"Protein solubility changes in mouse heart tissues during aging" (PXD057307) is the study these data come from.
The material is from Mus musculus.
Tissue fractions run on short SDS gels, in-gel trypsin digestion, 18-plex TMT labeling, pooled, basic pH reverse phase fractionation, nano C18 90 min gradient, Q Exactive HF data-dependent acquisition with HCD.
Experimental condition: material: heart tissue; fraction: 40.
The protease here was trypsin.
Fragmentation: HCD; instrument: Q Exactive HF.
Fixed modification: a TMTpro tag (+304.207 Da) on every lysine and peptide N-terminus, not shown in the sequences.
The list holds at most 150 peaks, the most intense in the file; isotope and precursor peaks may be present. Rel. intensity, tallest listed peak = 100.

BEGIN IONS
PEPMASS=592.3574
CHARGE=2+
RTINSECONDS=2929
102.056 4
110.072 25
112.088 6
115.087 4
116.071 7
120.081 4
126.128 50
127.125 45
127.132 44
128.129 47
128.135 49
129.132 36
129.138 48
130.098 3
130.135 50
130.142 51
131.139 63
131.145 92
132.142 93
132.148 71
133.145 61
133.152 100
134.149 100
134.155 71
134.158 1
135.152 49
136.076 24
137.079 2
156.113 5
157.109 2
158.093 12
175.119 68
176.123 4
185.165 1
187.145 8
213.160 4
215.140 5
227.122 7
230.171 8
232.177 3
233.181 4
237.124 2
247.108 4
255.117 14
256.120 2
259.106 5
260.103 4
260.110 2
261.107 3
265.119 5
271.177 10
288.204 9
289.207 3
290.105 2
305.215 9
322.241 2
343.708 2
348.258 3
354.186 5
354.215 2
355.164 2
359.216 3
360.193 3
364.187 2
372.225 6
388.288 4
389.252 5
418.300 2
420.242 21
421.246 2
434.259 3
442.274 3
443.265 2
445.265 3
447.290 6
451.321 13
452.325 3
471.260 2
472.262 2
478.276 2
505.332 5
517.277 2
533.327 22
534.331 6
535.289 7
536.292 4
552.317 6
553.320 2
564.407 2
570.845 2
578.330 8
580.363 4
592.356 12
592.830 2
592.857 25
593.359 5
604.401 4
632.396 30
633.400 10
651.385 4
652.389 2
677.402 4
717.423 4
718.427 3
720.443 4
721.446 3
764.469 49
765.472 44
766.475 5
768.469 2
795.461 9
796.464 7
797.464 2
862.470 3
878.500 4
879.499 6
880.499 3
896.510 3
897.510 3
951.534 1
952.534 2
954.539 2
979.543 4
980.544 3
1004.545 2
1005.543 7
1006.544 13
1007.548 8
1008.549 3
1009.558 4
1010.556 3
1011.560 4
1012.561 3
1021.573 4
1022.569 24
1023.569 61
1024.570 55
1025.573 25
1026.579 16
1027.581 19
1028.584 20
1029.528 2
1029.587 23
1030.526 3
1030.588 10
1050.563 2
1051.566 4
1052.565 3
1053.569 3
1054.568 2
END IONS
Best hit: DLVYTLR
Confidence: 99%
Modified residues: only the fixed ones | Error: +5.9 ppm | Intensity explained: 71% | Cleavages seen: 6 of 6 | Protein match: Titin (Ttn, A2ASS6) | Protein positions: 14480-14486 | Organism: Mus musculus | Residues the ladder does not order: none
Fragment assignments:
mz,ion
133.152,tag reporter
134.149,tag reporter
132.142,tag reporter
131.145,tag reporter
134.155,tag reporter
132.148,tag reporter
175.119,y1
131.139,tag reporter
133.145,tag reporter
130.142,tag reporter
126.128,tag reporter
130.135,tag reporter
764.469,y6
135.152,tag reporter
128.135,tag reporter
129.138,tag reporter
128.129,tag reporter
127.125,tag reporter
765.472,y6 M+1
127.132,tag reporter
129.132,tag reporter
632.396,b3
136.076,imm. Y
533.327,b2
420.242,b1
592.356,p^2
158.093,y1-17
271.177,y2-17
633.400,b3 M+1
288.204,y2
305.215,intact tag
795.461,b4
535.289,y4-17
796.464,b4 M+1
534.331,b2 M+1
112.088,imm. R-17
552.317,y4
372.225,y3-17
389.252,y3
766.475,y6 M+2
505.332,a2
651.385,y5
176.123,y1 M+1
604.401,a3
878.500,b5-18
536.292,y4-17 M+1
896.510,b5
897.510,b5 M+1
289.207,y2 M+1
421.246,b1 M+1
652.389,y5 M+1
137.079,imm. Y M+1
553.320,y4 M+1
797.464,b4 M+2
364.187,int VYT
157.109,y1-18
134.158,tag reporter